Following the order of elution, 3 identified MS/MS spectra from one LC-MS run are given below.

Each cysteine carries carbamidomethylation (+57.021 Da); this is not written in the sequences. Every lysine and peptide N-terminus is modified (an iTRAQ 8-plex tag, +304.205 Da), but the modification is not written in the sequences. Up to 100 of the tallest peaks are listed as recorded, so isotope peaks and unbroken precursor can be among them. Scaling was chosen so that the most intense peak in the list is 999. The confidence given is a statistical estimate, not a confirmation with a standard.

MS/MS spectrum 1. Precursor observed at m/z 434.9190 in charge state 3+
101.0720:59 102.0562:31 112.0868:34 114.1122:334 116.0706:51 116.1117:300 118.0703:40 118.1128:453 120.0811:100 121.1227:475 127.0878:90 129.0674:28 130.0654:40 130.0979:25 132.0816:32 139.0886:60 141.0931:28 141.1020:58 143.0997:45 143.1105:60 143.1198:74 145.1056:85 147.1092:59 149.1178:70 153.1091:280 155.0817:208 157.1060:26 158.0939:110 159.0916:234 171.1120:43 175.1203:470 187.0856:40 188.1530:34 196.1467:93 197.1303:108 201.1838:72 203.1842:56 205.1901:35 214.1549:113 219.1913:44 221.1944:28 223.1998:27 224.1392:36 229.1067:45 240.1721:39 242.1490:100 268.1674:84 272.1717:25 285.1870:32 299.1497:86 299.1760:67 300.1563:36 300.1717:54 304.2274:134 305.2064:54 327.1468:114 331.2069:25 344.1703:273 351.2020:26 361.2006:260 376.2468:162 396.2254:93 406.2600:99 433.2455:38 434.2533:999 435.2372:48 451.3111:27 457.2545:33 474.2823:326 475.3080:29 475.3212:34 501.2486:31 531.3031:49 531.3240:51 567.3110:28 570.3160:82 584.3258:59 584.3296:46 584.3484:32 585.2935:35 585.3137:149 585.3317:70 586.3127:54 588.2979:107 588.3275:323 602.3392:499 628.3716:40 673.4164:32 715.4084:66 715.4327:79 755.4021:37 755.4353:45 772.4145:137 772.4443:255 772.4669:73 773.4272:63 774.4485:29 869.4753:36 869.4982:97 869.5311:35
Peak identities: 602.3392: y4, 121.1227: tag reporter, 175.1203: y1, 118.1128: tag reporter, 114.1122: tag reporter, 474.2823: y3, 588.3275: b3, 116.1117: tag reporter, 344.1703: y2-17, 361.2006: y2, 772.4443: y6, 159.0916: immonium W, 155.0817: int. PG, 585.3137: y4-17, 214.1549: int. LQ-28, 158.0939: y1-17, 242.1490: int. LQ, 406.2600: a1, 869.4982: y7, 396.2254: int. PGLQ, 127.0878: int. PG-28, 268.1674: int. PGL, 570.3160: b3-18, 715.4327: y5, 101.0720: immonium Q, 586.3127: y4-17 13C, 300.1717: int. IW, 531.3031: b2, 584.3296: y4-18, 171.1120: int. GL, 112.0868: immonium R-17, 457.2545: y3-17, 102.0562: immonium E
Match: EPGLQIWR
Conf.: 0.99
Close rivals: none
Modified residues: only the fixed ones | Precursor error: -3.6 ppm | Explained intensity: 55% | Measured neutral mass: 1301.735 Da

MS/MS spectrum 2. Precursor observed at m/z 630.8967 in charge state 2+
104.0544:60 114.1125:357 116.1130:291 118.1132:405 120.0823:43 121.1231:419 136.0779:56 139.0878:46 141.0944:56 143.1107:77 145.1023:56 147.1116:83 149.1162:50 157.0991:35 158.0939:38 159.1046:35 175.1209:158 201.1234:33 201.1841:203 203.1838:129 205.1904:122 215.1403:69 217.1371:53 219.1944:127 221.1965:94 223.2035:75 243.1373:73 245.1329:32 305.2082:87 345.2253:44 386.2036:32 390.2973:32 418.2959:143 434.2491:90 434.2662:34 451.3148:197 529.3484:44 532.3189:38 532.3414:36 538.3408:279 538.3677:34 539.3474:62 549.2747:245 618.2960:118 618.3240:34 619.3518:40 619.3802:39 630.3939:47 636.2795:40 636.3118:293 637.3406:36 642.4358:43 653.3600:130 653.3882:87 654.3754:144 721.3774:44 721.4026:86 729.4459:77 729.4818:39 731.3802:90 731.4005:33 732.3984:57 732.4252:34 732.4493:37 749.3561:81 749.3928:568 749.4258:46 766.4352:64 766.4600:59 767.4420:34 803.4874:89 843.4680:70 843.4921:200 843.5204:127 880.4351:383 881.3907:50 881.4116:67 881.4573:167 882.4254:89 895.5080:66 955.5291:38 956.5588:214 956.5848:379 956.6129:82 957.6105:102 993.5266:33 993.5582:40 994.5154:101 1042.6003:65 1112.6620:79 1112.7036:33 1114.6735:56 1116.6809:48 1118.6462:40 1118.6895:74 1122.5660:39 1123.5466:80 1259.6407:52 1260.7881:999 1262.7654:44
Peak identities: 118.1132: tag reporter, 956.5848: b7-17, 114.1125: tag reporter, 116.1130: tag reporter, 843.4921: y8, 175.1209: y1, 418.2959: b1, 803.4874: b5, 529.3484: y5, 345.2253: y3, 642.4358: y6, 619.3802: b3, 158.0939: y1-17, 732.4493: b4, 532.3414: b2, 390.2973: a1
Match: LNSLAIGLR
Conf.: 0.90
Close rivals: none
Modified residues: only the fixed ones | Precursor error: -6.3 ppm | Explained intensity: 21% | Measured neutral mass: 1259.779 Da

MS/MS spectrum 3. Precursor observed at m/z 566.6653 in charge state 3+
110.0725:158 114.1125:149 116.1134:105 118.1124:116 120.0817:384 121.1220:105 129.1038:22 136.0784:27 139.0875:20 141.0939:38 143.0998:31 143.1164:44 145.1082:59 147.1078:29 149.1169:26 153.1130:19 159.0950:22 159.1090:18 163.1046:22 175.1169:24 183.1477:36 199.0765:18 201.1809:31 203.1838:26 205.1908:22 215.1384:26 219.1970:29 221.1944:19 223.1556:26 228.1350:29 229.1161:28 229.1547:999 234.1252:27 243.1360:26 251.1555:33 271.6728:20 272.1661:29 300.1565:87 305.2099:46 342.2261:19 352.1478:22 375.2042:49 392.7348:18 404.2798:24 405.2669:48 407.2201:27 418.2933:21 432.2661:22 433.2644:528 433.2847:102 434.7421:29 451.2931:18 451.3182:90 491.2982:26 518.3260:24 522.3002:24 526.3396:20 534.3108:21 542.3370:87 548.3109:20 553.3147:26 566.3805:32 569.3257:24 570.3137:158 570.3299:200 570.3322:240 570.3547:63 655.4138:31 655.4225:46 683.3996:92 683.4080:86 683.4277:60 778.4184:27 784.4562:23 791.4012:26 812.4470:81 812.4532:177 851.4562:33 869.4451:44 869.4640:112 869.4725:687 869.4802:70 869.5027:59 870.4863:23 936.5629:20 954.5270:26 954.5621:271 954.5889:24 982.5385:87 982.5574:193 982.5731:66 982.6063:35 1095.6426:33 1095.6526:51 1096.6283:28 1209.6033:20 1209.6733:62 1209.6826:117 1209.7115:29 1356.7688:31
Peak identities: 229.1547: y2, 433.2644: b1, 954.5621: a6, 570.3299: b2, 982.5574: b6, 812.4532: b4, 110.0725: immonium H, 114.1125: tag reporter, 1209.6826: b8, 118.1124: tag reporter, 116.1134: tag reporter, 121.1220: tag reporter, 542.3370: a2, 300.1565: int. LEG, 683.4080: b3, 869.4802: b5, 869.5027: y8-17, 375.2042: int. LNF, 405.2669: a1, 305.2099: tag ion, 655.4225: a3, 851.4562: b5-18, 1095.6426: b7, 1356.7688: b9, 228.1350: int. LN, 784.4562: a4, 870.4863: b5 13C
Match: QHLEGILNFLPL
Conf.: 0.99
Close rivals: none
Modified residues: only the fixed ones | Precursor error: -4.6 ppm | Explained intensity: 50% | Measured neutral mass: 1696.974 Da

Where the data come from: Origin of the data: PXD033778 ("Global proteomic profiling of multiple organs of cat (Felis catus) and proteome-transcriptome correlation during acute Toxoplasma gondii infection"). Organism: Felis catus. Cats were orally infected with Toxoplasma gondii PRU cysts or given PBS, and six organs were harvested on day 7 post-infection. iTRAQ 8-plex proteomics compared infected and control cats in each organ. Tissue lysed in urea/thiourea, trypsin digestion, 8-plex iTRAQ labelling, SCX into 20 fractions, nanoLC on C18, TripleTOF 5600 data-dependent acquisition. Sample conditions: time: 7 days post-infection. Digestion: trypsin. Measured on TripleTOF 5600.